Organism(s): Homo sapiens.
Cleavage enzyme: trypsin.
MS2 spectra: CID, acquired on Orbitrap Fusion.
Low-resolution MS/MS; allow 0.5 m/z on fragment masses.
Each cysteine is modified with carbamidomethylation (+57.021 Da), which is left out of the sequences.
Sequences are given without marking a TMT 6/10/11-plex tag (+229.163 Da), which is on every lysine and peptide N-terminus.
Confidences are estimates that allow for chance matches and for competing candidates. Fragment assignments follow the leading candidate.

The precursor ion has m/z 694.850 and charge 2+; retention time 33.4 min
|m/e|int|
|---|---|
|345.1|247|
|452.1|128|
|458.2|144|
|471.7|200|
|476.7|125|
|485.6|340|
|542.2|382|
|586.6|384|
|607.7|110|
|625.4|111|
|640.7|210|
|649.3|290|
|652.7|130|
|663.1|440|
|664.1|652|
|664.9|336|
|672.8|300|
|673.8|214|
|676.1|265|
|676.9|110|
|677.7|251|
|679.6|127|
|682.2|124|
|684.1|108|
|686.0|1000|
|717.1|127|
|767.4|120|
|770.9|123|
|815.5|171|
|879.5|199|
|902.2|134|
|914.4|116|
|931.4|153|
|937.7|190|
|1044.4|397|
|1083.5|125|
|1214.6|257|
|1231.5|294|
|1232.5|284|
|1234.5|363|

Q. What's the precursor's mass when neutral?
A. Result 1387.685 Da; calc: (m/z − 1.00728) × 2.

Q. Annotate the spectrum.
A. y7 at 931.4 | y8 at 1044.4 | b1 at 345.1 | b2 at 458.2 | b6++ at 485.6 | b7 at 1083.5 | b7++ at 542.2 | b8 at 1214.6 | y7-NH3 at 914.4 | p-H2O++ at 686.0

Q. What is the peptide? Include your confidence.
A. DLCNTHLMR 99%

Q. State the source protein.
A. DNA-dependent protein kinase catalytic subunit (PRKDC, P78527), residues 1362 to 1370.

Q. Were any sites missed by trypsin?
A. Missed cleavages: none.

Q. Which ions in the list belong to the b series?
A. b1, b2, b6, b7 and b8.